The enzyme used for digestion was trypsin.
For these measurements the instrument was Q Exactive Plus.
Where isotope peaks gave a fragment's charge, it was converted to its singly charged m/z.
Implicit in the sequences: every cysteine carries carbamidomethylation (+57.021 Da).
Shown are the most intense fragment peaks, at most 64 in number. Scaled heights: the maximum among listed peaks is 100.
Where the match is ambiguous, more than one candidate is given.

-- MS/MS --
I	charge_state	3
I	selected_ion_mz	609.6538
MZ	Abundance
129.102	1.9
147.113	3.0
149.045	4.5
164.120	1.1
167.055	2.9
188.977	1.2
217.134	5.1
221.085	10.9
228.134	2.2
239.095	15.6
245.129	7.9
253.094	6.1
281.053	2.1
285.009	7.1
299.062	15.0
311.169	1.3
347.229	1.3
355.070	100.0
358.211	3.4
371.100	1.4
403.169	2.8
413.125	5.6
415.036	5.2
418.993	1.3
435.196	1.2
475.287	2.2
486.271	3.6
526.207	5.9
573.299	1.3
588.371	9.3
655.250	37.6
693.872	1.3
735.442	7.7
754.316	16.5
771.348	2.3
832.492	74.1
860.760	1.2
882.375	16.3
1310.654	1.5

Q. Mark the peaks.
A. y1 +K (147.113), y3 +SI (347.229), y4 +Q (475.287), y5 +L (588.371), y6 +F (735.442), y7 +P (832.492), b2 +DH (253.094), b3 +C (413.125), b4 +L (526.207), b5 +E (655.250), b6 +V (754.316), b7 +Q (882.375), y1-H2O (129.102), internal PF-CO (217.134), internal VQ (228.134), internal PF (245.129), internal LPF (358.211), internal QLPF (486.271), internal PFLQS (573.299)

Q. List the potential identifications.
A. DHCLEVQLPFLQSIK
Confidence: 99%

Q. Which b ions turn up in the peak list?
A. b2, b3, b4, b5, b6 and b7.

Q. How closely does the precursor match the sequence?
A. We calculate m/z 609.6538, so the error is 0.0 ppm.